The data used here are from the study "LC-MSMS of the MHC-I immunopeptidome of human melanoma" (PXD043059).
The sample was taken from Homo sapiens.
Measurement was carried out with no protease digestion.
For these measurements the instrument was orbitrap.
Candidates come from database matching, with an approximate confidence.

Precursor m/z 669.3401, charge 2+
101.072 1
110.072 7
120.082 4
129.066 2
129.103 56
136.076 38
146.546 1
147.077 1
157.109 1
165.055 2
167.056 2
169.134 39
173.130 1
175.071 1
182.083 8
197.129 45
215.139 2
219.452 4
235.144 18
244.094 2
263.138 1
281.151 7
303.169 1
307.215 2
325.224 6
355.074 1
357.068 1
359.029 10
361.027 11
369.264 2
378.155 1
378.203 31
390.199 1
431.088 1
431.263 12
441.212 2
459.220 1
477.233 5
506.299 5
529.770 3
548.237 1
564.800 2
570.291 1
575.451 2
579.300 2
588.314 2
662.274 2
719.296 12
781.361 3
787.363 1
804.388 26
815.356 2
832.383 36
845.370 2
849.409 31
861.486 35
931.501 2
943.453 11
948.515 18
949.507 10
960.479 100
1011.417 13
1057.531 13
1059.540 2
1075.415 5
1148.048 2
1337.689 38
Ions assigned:
y(1)+: 182.083
y(2)+: 281.151
y(3)+: 378.203
y(4)+: 506.299
b(4)+: 548.237
b(5)+: 662.274
b(6)+: 719.296
b(7)+: 832.383
b(8)+: 960.479
b(9)+: 1057.531
y(2)-H2O+: 263.138
b(7)-NH3+: 815.356
b(8)-NH3+: 943.453
b(10)-NH3++: 570.291
a(7)+: 804.388
int(KPV): 325.224
imm Y: 136.076
Match: RMMENGIKPVY
Confidence: 99%
Modified residues: none
Precursor error: +1.9 ppm
Share of listed intensity explained: 42%
Backbone bonds with an ion: 7 of 10
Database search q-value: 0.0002
From protein: Flap endonuclease 1 (FEN1, P39748)
Measured neutral mass: 1336.666 Da